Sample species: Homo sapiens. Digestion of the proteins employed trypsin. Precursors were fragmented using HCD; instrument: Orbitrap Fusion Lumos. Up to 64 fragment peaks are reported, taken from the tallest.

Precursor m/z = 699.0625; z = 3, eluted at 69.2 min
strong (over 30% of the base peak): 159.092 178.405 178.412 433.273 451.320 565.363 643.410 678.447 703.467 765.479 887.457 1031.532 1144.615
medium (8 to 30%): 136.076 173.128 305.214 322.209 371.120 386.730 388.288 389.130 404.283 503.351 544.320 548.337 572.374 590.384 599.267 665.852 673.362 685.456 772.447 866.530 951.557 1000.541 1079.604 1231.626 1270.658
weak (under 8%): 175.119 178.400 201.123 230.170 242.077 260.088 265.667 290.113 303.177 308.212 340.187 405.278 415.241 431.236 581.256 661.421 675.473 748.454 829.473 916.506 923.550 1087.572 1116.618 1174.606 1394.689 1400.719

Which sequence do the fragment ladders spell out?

The uncharged mass of the precursor at m/z 699.0625 (3+) is 2094.166 Da.

y ions: C-terminus first, starting mass water plus a proton (19.018):
y1 451.320: +432.302 = K(+304.21)
y2 565.363: +114.043 = N
y3 678.447: +113.084 = L/I
y4 765.479: +87.032 = S
y5 951.557: +186.078 = W
Between the last y ion and the whole peptide (MH+): 1143.62 = a stretch of undetermined residues

Start at 1.007 (a proton) and follow the b series from the N-terminus:
b1 433.273: +432.266 = Q with the terminal +304.21
b3 643.410: +210.137 = a gap that fits L/I + P (order open)
b4 772.447: +129.037 = E
b5 829.473: +57.026 = G
b6 916.506: +87.033 = S
b7 1031.532: +115.026 = D
b8 1144.615: +113.083 = L/I

That gives [TMTpro]-Q<210.137>EGSDLWSLNK[TMTpro]; these steps do not settle the rest. I and L are not distinguished.

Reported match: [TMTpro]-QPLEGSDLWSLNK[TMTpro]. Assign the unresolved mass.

210.137: PL, 210.137 by calculation
Its calculated mass is 2094.161 Da, and the precursor gives 2094.166.

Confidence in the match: 0.99
Peak labels:
  433.273 b1
  565.363 y2
  1031.532 b7
  159.092 imm. W
  765.479 y4
  1144.615 b8
  643.410 b3
  451.320 y1
  678.447 y3
  772.447 b4
  951.557 y5
  305.214 intact tag
  599.267 int. PLEGSD
  548.337 y2-17
  389.130 int. EGSD
  173.128 int. SL-28
  340.187 int. PLE
  748.454 y4-17
  242.077 int. GSD-18
  916.506 b6
  829.473 b5
  201.123 int. SL
  260.088 int. GSD
  1116.618 a8
  661.421 y3-17
  405.278 a1
Further peaks fit a co-eluting peptide: [TMTpro]-VVSIYGSSIDVELQQR [z=3] - y1 175.119, y2 303.177, y3 431.236, b2 503.351, y4 544.320, b3 590.384, y5 673.362, b4 703.467, b5 866.530, y7 887.457, b6 923.550, y8 1000.541, y9 1087.572, y10 1174.606, y11 1231.626, y12 1394.689